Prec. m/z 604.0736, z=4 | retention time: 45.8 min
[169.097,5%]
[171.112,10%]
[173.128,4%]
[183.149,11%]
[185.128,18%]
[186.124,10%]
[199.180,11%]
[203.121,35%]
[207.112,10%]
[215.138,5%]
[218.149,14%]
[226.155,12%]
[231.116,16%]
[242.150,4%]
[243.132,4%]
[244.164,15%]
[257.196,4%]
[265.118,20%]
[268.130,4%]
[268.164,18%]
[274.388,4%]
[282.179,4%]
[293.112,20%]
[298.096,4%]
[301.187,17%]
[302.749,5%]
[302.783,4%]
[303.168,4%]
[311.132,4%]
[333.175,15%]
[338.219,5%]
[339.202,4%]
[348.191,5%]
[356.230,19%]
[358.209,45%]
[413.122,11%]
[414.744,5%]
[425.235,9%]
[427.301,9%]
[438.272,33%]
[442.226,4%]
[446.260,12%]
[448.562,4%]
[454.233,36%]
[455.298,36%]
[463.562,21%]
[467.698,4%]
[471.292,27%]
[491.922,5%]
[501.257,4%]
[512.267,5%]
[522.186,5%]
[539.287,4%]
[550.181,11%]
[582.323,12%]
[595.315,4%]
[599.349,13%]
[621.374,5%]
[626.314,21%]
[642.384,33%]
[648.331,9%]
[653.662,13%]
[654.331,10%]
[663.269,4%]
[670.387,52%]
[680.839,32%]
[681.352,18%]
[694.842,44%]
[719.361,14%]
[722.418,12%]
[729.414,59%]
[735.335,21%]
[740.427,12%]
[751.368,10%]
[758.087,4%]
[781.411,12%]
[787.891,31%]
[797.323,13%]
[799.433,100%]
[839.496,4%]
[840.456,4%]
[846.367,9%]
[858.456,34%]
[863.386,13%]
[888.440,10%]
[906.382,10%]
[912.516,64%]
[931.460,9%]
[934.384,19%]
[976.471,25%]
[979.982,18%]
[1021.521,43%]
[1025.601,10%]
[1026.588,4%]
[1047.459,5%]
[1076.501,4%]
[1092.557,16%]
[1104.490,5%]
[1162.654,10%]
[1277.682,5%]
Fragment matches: 171.112 = int(VA) | 215.138 = int(IE-CO) | 226.155 = y2-H2O | 242.150 = int(QI) | 243.132 = int(IE) | 244.164 = y2 | 257.196 = a2 | 268.164 = b2-NH3 | 298.096 = int(HC(+57.02)) | 301.187 = y3 | 338.219 = b3-H2O | 339.202 = b3-NH3 | 356.230 = b3 | 358.209 = y4 | 413.122 = int(HC(+57.02)D) | 427.301 = a4 | 438.272 = b4-NH3 | 442.226 = int(IEAQ) | 455.298 = b4 | 463.562 = b12+++ | 471.292 = y5 | 501.257 = b13+++ | 550.181 = int(HC(+57.02)DH) | 582.323 = y6-NH3 | 599.349 = y6 | 621.374 = b6-H2O | 626.314 = b11++ | 648.331 = b17+++ | 653.662 = y18+++ | 670.387 = y7 | 694.842 = b12++ | 719.361 = y13++ | 722.418 = b7-H2O | 740.427 = b7 | 781.411 = y8-H2O | 787.891 = y14++ | 799.433 = y8 | 839.496 = b8 | 912.516 = y9 | 931.460 = y17++ | 979.982 = y18++ | 1025.601 = y10 | 1162.654 = y11 | 1277.682 = y12
Candidate: K(+57.02)VAVPSTVHC(+57.02)DHLIEAQIGGPK
Confidence: fair, 80%
Other contenders: (+57.02)-KVAVPSTVHC(+57.02)DHLIEAQIGGPK (speculative, 10%)
Source protein: Aconitate hydratase, mitochondrial (mAcon1, Q9VIE8); Species: Drosophila melanogaster; Precursor neutral mass: 2412.265 Da

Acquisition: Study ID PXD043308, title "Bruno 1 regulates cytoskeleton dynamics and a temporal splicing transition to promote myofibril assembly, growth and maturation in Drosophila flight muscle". Organism: Drosophila melanogaster. Sample details: material: flight muscle. The protease here was trypsin. Spectra were acquired by HCD fragmentation; the instrument was Q Exactive HF.